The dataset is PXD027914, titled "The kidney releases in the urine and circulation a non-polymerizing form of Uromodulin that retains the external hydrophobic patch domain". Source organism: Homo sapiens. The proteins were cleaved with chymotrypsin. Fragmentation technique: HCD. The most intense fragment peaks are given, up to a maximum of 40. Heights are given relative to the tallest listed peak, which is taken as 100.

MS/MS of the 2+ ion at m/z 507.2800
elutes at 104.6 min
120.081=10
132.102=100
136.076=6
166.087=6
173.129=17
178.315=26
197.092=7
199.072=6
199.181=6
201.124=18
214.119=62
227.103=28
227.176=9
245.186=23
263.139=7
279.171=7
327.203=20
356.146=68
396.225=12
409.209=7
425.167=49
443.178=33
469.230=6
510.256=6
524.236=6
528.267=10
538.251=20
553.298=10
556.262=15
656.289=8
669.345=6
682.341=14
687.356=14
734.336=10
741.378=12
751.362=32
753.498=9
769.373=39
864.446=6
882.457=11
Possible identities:
1. VNLPEESLL (very high)
Modifications: none
Chemical formula: C45H76N10O16
Calculated mass: 1012.5441 Da
Error: +1.4 ppm
Explained intensity: 72%
Cleavages seen: 6 of 8
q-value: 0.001
Protein's organism: Homo sapiens
Precursor neutral mass: 1012.545 Da
Peak labels:
132.102: y1
245.186: y2
687.356: y6
214.119: b2
327.203: b3
553.298: b5
682.341: b6
769.373: b7
882.457: b8
227.176: y2-H2O
669.345: y6-H2O
197.092: b2-NH3
751.362: b7-H2O
864.446: b8-H2O
741.378: a7
173.129: SL-CO internal
201.124: SL internal
227.103: PE internal
356.146: PEE internal
443.178: PEES internal
469.230: LPEE internal
556.262: PEESL internal